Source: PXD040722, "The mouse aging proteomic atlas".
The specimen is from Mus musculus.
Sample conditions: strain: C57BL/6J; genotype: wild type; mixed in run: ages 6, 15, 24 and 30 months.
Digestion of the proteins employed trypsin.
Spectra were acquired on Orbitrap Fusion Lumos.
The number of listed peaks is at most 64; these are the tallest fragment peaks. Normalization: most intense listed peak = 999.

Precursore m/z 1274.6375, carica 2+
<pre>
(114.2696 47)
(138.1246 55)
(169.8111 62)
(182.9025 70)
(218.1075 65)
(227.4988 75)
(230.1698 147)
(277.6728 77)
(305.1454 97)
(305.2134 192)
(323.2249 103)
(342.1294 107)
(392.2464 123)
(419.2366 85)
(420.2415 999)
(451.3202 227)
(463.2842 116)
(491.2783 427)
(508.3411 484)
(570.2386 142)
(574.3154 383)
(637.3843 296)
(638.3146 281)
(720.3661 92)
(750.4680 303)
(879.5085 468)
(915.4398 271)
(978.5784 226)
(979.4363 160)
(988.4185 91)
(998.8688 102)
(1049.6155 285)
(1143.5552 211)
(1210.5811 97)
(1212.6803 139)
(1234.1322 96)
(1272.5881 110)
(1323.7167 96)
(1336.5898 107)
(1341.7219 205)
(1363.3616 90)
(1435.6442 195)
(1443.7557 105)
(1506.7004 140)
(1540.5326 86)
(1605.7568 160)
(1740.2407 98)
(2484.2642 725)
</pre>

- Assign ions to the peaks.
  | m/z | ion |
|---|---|
| 451.3202 | y1 |
| 508.3411 | y2 |
| 637.3843 | y3 |
| 750.4680 | y4 |
| 879.5085 | y5 |
| 978.5784 | y6 |
| 1049.6155 | y7 |
| 1212.6803 | y8 |
| 1341.7219 | y9 |
| 420.2415 | b1 |
| 491.2783 | b2 |
| 638.3146 | b3 |
| 979.4363 | b6 |
| 1336.5898 | b9 |
| 1323.7167 | y9-18 |
| 720.3661 | y10-17^2+ |
| 574.3154 | b3-64 |
| 915.4398 | b6-64 |
| 1143.5552 | b8-64 |
| 1272.5881 | b9-64 |
| 1506.7004 | b11-64 |
| 1605.7568 | b12-64 |
| 392.2464 | a1 |
| 463.2842 | a2 |
| 342.1294 | int(PED) |
| 570.2386 | int(PEDID) |
| 305.2134 | cleaved tag |

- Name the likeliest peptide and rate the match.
  [+304.2071]-N[+0.9840]AM[+15.9949]PEDIDEYAVEIEGK[+304.2071]
Posterior probability: 98%

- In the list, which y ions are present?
  y1, y2, y3, y4, y5, y6, y7, y8 and y9.

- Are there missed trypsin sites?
  No site was missed.

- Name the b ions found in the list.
  b1, b2, b3, b6 and b9.

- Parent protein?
  Titin (Ttn, A2ASS6), residues 13157 to 13173.